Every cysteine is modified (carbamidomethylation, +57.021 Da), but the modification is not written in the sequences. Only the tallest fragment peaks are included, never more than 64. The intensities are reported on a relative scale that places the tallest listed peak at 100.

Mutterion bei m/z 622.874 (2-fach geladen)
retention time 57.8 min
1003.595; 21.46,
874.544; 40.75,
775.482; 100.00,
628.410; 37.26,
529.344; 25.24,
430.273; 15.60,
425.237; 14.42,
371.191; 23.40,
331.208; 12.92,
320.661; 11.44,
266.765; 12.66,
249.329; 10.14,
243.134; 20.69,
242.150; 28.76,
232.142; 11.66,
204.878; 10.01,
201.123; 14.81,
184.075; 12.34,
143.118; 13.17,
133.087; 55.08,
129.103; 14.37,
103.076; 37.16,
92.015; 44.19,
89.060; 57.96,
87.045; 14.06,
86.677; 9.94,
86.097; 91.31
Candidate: AGLEVFVVVVGR (confident)
Modified residues: none
Elemental formula: C58H97N15O15
Matched intensity: 56%
Neutral mass: 1243.733 Da
Fragment matches:
775.482 → y7
86.097 → immonium L/I
874.544 → y8
628.410 → y6
242.150 → b3
529.344 → y5
371.191 → b4
1003.595 → y9
243.134 → int. LE
430.273 → y4
331.208 → y3
232.142 → y2

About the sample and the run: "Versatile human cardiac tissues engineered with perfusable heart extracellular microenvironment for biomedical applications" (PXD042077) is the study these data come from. This one is from Sus scrofa domesticus. Sample details: material: decellularized heart extracellular matrix hydrogel. The enzyme used for digestion was trypsin. MS/MS on Q Exactive HF, fragmentation by HCD.